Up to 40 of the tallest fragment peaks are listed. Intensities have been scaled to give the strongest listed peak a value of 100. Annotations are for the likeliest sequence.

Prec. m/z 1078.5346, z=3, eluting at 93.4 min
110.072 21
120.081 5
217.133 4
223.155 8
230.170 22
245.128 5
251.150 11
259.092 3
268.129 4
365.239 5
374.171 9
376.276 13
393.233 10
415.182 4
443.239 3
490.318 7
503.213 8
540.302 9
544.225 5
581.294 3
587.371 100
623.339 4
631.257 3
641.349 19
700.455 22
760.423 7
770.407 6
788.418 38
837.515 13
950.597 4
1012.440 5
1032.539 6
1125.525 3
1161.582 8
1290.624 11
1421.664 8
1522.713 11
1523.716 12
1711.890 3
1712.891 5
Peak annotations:
110.07 H immonium
120.08 F immonium
217.13 int FP-CO
223.16 int IH-CO
230.17 tag ion
245.13 int FP
251.15 int IH
259.09 int EE
365.24 a1
374.17 int PFE
376.28 y1
393.23 b1
415.18 int PSTE
490.32 y2
503.21 int PFEE
540.30 b2
544.23 int PSTEE
587.37 y3
623.34 b3-H2O
631.26 int PSTEES
641.35 b3
700.46 y4
760.42 a4
770.41 b4-H2O
788.42 b4
837.52 y5
950.60 y6
1032.54 b6
1161.58 b7
1290.62 b8
1421.66 b9
1522.71 b10
1523.72 b10 13C
1711.89 y13
1712.89 y13 13C
Best hit: [TMT6plex]-YFTFPFEEMTPSTEESMIHLPNK[TMT6plex] [firm]
Modifications: a TMT 6/10/11-plex tag on the N-terminus and a TMT 6/10/11-plex tag on K23; Chemical formula: C143[13C]8H223N29[15N]2O43S2; Monoisotopic mass: 3232.5867 Da; Precursor mass error: -1.4 ppm; Explained intensity: 96%; Protein: Glycogen debranching enzyme (AGL, A8BQB4); Observed mass: 3232.582 Da; Order not fixed by the main ion series: P5-F6, P11-M17

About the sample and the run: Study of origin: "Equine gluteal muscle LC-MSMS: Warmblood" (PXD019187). Species sampled: Equus caballus. Sample conditions: strain: Warmblood; material: gluteus medius muscle; mixed groups: myofibrillar myopathy and control horses in one TMT10 set; extract: RIPA buffer protein extract, tryptic peptides. Peptides were generated by digestion with trypsin. Tandem mass spectra were obtained on Q Exactive HF.